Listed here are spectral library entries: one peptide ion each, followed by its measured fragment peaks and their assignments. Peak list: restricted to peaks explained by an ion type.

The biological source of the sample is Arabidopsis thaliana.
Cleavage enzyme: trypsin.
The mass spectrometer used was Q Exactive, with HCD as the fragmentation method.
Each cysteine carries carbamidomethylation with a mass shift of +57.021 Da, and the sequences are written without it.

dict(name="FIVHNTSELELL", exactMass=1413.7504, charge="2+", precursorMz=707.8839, msms=[(120.0802,50,"F immonium"),(132.1009,38,"y1"),(215.1383,38,"internal-EL-CO"),(233.1647,21,"a2"),(243.1332,47,"internal-EL"),(245.1859,61,"y2"),(252.1066,14,"internal-HN"),(261.1582,15,"b2"),(353.1541,11,"internal-HNT"),(497.2877,36,"b4"),(611.3318,19,"b5"),(712.3794,15,"b6"),(781.3943,17,"b7-H2O"),(910.4419,44,"b8-H2O"),(928.4433,100,"b8"),(1023.5184,13,"b9-H2O"),(1041.5256,68,"b9"),(1170.5823,47,"b10")])
Certainty: 99%

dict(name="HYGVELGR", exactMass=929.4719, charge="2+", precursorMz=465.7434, msms=[(129.1022,12,"internal-GV-CO"),(136.0756,13,"Y immonium"),(157.0969,7,"internal-GV"),(157.1082,1,"y1-H2O"),(158.0925,13,"y1-NH3"),(175.1189,23,"y1"),(215.1148,9,"y2-NH3"),(221.0917,4,"internal-YG"),(232.1403,4,"y2"),(273.1345,76,"a2"),(286.1397,10,"internal-GVE"),(301.1291,45,"b2"),(320.1597,2,"internal-YGV"),(328.1958,6,"y3-NH3"),(340.1396,8,"b3-H2O"),(345.2233,23,"y3"),(399.2208,1,"internal-GVEL"),(449.2033,5,"internal-YGVE"),(456.7404,7,"p-H2O^2"),(474.2681,10,"y4"),(573.3313,8,"y5"),(586.2626,4,"b5"),(613.3326,2,"y6-NH3"),(630.3566,100,"y6"),(776.3972,2,"y7-NH3"),(793.4193,92,"y7")])
Certainty: 99%